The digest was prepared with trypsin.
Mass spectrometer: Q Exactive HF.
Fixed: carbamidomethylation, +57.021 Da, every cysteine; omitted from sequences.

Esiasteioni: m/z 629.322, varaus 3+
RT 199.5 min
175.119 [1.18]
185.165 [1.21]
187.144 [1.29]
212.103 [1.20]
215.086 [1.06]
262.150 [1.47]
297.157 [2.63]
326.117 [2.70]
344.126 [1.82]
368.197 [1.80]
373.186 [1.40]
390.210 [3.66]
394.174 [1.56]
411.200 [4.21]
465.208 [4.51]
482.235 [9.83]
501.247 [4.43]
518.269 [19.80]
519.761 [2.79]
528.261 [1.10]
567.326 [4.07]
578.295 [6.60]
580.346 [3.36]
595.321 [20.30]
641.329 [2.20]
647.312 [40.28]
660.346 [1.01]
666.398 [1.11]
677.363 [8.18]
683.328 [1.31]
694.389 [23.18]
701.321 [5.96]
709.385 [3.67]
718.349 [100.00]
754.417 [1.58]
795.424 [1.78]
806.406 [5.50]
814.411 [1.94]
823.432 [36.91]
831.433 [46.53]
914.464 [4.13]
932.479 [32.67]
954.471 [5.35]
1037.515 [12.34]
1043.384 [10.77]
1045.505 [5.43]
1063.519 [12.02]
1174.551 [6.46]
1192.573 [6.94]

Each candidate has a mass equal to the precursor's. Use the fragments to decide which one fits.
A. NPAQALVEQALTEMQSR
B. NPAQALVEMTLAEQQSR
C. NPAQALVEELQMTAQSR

B, NPAQALVEMTLAEQQSR.

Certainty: almost certain
Marked peaks: y1 at 175.119, b2 at 212.103, y2 at 262.150, internal PAQ at 297.157, y3-NH3 at 373.186, y3 at 390.210, b4-NH3 at 394.174, b4 at 411.200, b5-NH3 at 465.208, b5 at 482.235, y4-NH3 at 501.247, y4 at 518.269, a6 at 567.326, b6-NH3 at 578.295, internal PAQALV at 580.346, b6 at 595.321, y5 at 647.312, a7 at 666.398, b7-NH3 at 677.363, b7 at 694.389, y6-NH3 at 701.321, y6 at 718.349, b8-NH3 at 806.406, y7-NH3 at 814.411, b8 at 823.432, y7 at 831.433, y8-H2O at 914.464, y8 at 932.479, b9 at 954.471, b10-H2O at 1037.515, y9-H2O at 1045.505, y9 at 1063.519, y10-H2O at 1174.551, y10 at 1192.573